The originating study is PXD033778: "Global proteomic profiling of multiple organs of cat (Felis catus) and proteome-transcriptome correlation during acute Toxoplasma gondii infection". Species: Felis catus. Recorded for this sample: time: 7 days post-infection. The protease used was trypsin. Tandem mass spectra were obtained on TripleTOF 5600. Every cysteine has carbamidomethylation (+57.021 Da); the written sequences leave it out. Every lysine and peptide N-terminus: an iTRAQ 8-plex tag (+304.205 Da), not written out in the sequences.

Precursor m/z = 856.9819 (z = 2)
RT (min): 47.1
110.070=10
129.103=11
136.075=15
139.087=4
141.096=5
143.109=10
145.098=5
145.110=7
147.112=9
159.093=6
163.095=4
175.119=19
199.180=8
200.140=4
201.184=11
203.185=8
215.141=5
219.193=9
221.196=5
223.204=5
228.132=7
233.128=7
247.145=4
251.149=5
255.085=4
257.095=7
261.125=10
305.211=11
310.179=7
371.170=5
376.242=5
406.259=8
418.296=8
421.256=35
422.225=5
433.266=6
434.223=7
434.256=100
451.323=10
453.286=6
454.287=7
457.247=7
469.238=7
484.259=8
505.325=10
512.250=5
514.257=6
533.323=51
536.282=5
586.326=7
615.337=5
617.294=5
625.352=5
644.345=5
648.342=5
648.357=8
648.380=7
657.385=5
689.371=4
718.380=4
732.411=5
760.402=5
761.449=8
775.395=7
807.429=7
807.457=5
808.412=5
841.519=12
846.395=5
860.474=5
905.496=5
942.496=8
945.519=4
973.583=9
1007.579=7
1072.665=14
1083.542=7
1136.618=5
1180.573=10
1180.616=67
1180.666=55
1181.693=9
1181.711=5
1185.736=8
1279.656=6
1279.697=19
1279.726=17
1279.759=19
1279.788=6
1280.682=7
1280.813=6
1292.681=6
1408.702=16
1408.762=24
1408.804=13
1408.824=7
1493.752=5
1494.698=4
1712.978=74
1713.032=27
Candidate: EVPYLTVADFVR (very strong)
Modifications: only the fixed ones | Calculated monoisotopic mass: 1711.9452 Da | Explained intensity: 33% | Backbone bonds with an ion: 7 of 11 | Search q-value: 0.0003 | Protein: Protein kinase domain-containing protein (PEAK1, A0ABI7YG01) | Protein's organism: Felis catus | Neutral mass: 1711.949 Da
Identified fragments: {"434.256": "b1", "1180.616": "y10", "533.323": "b2", "421.256": "y3", "175.119": "y1", "1279.697": "y11", "136.075": "Y immonium", "305.211": "cleaved tag", "505.325": "a2", "406.259": "a1", "1007.579": "b6", "807.429": "y7", "1292.681": "b9", "536.282": "y4", "689.371": "y6-NH3"}